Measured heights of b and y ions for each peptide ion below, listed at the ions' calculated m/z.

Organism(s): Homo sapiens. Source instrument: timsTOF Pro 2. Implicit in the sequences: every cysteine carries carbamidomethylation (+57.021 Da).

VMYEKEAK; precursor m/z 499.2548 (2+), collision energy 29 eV
218.150 = 45 <y2+>
347.193 = 62 <y3+>
475.287 = 27 <y4+>
523.222 = 30 <b4+>
604.330 = 100 <y5+>
651.317 = 25 <b5+>
767.393 = 99 <y6+>
780.360 = 60 <b6+>
898.434 = 42 <y7+>

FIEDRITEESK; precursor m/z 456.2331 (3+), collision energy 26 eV
234.145 = 37 <y2+>
297.142 = 3 <y5++>
431.735 = 41 <y7++>
489.249 = 24 <y8++>
492.230 = 32 <y4+>
553.770 = 100 <y9++>
593.278 = 33 <y5+>
610.312 = 67 <y10++>
610.793 = 31 <b10++>
661.330 = 24 <b5+>
862.463 = 29 <y7+>
875.462 = 15 <b7+>
977.490 = 29 <y8+>
1004.505 = 17 <b8+>

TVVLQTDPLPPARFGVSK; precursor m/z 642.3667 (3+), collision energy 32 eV
413.276 = 33 <b4+>
537.303 = 30 <y5+>
541.334 = 26 <b5+>
642.359 = 29 <y12++>
693.404 = 32 <y6+>
756.912 = 100 <y14++>
757.409 = 50 <b7+>
846.478 = 35 <b16++>
861.494 = 30 <y8+>
1512.817 = 15 <y14+>

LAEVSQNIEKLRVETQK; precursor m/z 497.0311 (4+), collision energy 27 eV
314.171 = 70 <b3+>
413.239 = 17 <b4+>
500.271 = 58 <b5+>
565.830 = 77 <y9++>
613.343 = 47 <b11++>
622.372 = 100 <y10++>
628.330 = 71 <b6+>
679.394 = 72 <y11++>
743.423 = 86 <y12++>
786.939 = 73 <y13++>
836.473 = 89 <y14++>
1130.653 = 82 <y9+>
1243.737 = 48 <y10+>
1357.780 = 36 <y11+>

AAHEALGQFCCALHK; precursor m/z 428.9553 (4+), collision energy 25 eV
280.140 = 39 <b3+>
284.172 = 60 <y2+>
397.256 = 26 <y3+>
409.183 = 100 <b4+>
468.215 = 81 <y7++>
468.293 = 49 <y4+>
480.220 = 50 <b5+>
560.755 = 66 <y9++>
593.304 = 27 <b6+>
628.324 = 47 <y5+>
650.326 = 37 <b7+>
778.384 = 22 <b8+>
788.354 = 27 <y6+>
935.423 = 36 <y7+>

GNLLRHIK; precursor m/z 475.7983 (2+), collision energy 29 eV
260.197 = 60 <y2+>
285.156 = 16 <b3+>
397.256 = 100 <y3+>
553.357 = 24 <y4+>
554.341 = 43 <b5+>
666.441 = 87 <y5+>
691.400 = 51 <b6+>
779.525 = 36 <y6+>
804.484 = 43 <b7+>

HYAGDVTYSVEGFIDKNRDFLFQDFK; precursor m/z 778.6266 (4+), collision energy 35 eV
294.181 = 52 <y2+>
301.130 = 34 <b2+>
372.167 = 23 <b3+>
372.669 = 64 <b7++>
409.208 = 26 <y3+>
429.188 = 21 <b4+>
454.201 = 29 <b8++>
497.717 = 34 <b9++>
537.267 = 25 <y4+>
544.215 = 43 <b5+>
547.251 = 27 <b10++>
608.311 = 19 <y9++>
611.772 = 28 <b11++>
640.283 = 32 <b12++>
643.283 = 82 <b6+>
665.333 = 34 <y10++>
684.335 = 23 <y5+>
729.380 = 50 <y11++>
744.331 = 76 <b7+>
786.894 = 33 <y12++>
797.419 = 15 <y6+>
843.436 = 28 <y13++>
891.920 = 26 <b16++>
907.394 = 67 <b8+>
916.970 = 21 <y14++>
944.488 = 24 <y7+>
945.481 = 90 <y15++>
994.427 = 34 <b9+>
1010.002 = 100 <y16++>
1059.515 = 29 <y8+>
1059.536 = 49 <y17++>
1093.495 = 23 <b10+>
1103.052 = 63 <y18++>
1158.040 = 20 <b20++>
1184.584 = 31 <y19++>
1214.582 = 24 <b21++>
1222.537 = 9 <b11+>
1235.108 = 14 <y20++>
1279.559 = 11 <b12+>
1342.156 = 31 <y22++>
1409.659 = 25 <b24++>
1457.754 = 18 <y11+>
1539.711 = 6 <b14+>

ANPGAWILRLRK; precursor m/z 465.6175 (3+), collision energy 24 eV
416.298 = 13 <y3+>
492.827 = 19 <y7++>
528.345 = 15 <y8++>
546.819 = 15 <b10++>
556.856 = 79 <y9++>
605.383 = 100 <y10++>
624.870 = 10 <b11++>
662.404 = 3 <y11++>

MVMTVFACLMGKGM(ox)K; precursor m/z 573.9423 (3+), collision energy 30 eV
362.157 = 48 <b3+>
536.286 = 50 <y5+>
579.777 = 70 <y10++>
679.835 = 100 <y12++>
709.341 = 47 <b6+>
745.355 = 84 <y13++>
794.890 = 75 <y14++>
1158.547 = 15 <y10+>